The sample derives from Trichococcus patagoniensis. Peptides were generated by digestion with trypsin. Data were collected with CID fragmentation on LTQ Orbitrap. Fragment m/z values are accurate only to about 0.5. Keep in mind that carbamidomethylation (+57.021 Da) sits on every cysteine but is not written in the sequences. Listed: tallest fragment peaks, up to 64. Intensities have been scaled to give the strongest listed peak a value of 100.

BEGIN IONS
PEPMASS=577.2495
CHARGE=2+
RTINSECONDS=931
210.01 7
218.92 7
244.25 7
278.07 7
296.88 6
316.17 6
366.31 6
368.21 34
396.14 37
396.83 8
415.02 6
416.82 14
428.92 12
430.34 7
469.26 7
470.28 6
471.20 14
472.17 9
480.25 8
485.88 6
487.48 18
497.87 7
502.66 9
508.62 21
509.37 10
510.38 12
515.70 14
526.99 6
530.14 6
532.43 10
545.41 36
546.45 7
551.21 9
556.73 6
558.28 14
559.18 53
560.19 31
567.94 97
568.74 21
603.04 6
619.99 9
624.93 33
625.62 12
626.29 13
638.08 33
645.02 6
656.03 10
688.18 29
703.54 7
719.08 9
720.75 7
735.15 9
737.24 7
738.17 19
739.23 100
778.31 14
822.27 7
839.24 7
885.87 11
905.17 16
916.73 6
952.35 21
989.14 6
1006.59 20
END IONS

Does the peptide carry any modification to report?
Yes, it has cyclisation to pyroglutamate on the N-terminus and oxidation on M4.

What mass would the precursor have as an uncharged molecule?
Applying (m/z − 1.00728) × 2 yields 1152.484 Da.

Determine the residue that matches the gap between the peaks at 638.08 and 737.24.
A gap of 99.16 fits valine (V), residue mass 99.07.

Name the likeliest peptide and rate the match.
- (-17.03)-QASM(+15.99)VSASDMK	firm

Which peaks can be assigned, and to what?
- 278.07: y2
- 480.25: y4
- 551.21: y5
- 567.94: prec-18^2+
- 638.08: y6
- 737.24: y7

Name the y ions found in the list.
y2, y4, y5, y6 and y7.

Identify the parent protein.
Large ribosomal subunit protein bL35 (rpmI, A0A2T5IR04), residues 46 to 56.